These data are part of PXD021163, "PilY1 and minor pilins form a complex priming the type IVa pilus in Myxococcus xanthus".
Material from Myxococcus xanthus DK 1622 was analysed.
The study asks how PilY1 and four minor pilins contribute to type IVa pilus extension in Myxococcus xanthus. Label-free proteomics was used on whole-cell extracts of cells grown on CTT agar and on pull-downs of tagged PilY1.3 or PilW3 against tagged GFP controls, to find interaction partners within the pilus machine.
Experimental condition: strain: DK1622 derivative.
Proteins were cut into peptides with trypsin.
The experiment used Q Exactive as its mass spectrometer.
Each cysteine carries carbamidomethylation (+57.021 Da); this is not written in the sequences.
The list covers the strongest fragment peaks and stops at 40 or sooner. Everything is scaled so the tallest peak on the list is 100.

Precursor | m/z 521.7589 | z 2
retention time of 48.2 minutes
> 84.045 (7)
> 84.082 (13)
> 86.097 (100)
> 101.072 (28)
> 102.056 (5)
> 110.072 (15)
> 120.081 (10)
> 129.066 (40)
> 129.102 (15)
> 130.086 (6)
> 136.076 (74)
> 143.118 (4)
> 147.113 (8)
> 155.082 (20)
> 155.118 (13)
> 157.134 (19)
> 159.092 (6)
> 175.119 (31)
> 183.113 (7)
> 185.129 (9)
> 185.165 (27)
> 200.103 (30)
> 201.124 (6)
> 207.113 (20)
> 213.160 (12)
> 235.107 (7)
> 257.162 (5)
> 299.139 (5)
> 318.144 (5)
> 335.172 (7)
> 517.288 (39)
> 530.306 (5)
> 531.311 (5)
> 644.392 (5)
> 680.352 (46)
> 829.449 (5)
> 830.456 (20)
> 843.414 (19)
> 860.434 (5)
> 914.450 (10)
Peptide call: GAAYYGWVR (high, 99%)
Modified residues: none
Elemental formula: C50H67N13O12
Theoretical neutral mass: 1041.5032 Da
Share of listed intensity explained: 50%
Protein match: Heat shock protein 70 family protein (MXAN_5322, Q1D1K1)
Residues: 459-467
Organism: Myxococcus xanthus
Neutral mass: 1041.503 Da
Peaks accounted for: 136.076 -> imm. Y, 680.352 -> y5, 129.066 -> b2, 517.288 -> y4, 175.119 -> y1, 200.103 -> b3, 101.072 -> a2, 207.113 -> int(AY-CO), 843.414 -> y6, 914.450 -> y7, 235.107 -> int(AY), 159.092 -> imm. W, 257.162 -> y2-NH3